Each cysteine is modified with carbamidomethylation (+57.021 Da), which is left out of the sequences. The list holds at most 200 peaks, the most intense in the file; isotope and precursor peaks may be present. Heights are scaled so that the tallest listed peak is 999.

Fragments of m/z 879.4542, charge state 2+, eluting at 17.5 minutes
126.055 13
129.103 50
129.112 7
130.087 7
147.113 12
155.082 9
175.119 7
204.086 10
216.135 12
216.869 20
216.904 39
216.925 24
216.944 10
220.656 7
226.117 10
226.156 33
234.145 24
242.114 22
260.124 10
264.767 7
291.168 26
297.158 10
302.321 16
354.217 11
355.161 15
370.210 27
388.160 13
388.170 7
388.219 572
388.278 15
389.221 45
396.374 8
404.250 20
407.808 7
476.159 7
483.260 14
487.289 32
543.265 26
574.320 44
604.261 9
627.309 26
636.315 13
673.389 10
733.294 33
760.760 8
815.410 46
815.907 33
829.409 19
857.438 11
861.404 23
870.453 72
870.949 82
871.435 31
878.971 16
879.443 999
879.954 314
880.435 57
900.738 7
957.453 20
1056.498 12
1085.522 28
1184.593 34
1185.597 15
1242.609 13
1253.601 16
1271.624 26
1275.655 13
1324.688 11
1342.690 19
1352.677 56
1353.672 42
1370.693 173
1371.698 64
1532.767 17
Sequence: KPGAETSGTQQVSVPGSK
Assignment confidence: 99%
Calculated monoisotopic mass: 1756.8955 Da
Mass error: -1.0 ppm
Backbone bonds with an ion: 13 of 17
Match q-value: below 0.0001
Precursor neutral mass: 1756.894 Da
Order not fixed by the main ion series: G3-A4, T6-T9
Ion assignments: 388.219 -> y(4), 1370.693 -> b(14), 870.949 -> parent-H2O²⁺ iso1, 870.453 -> parent-H2O²⁺, 1371.698 -> b(14) iso1, 1352.677 -> b(14)-H2O, 129.103 -> y(1)-H2O, 815.410 -> y(17)²⁺, 389.221 -> y(4) iso1, 574.320 -> y(6), 1353.672 -> b(14)-H2O iso1, 1184.593 -> b(12), 815.907 -> y(17)²⁺ iso1, 226.156 -> b(2), 487.289 -> y(5), 1085.522 -> b(11), 370.210 -> y(4)-H2O, 627.309 -> b(13)-H2O²⁺, 1271.624 -> b(13), 543.265 -> b(11)²⁺, 291.168 -> y(3), 234.145 -> y(2), 242.114 -> int PGS, 957.453 -> b(10), 829.409 -> b(9), 1342.690 -> a(14), 1532.767 -> y(16), 1253.601 -> b(13)-H2O, 1185.597 -> b(12) iso1, 355.161 -> int PGAE, 483.260 -> b(5), 1275.655 -> y(13), 636.315 -> b(13)²⁺, 216.135 -> y(2)-H2O, 147.113 -> y(1), 354.217 -> b(4), 673.389 -> y(7), 226.117 -> int PGA, 155.082 -> int PG, 130.087 -> y(1)-NH3

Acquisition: Origin (species): Giardia duodenalis assemblage B. Conditions of this sample: strain: WBC6; material: trophozoites; genotype: wild type (untransfected); medium: modified TYI-S-33. The digest was prepared with trypsin. These are HCD spectra acquired on Q Exactive HF.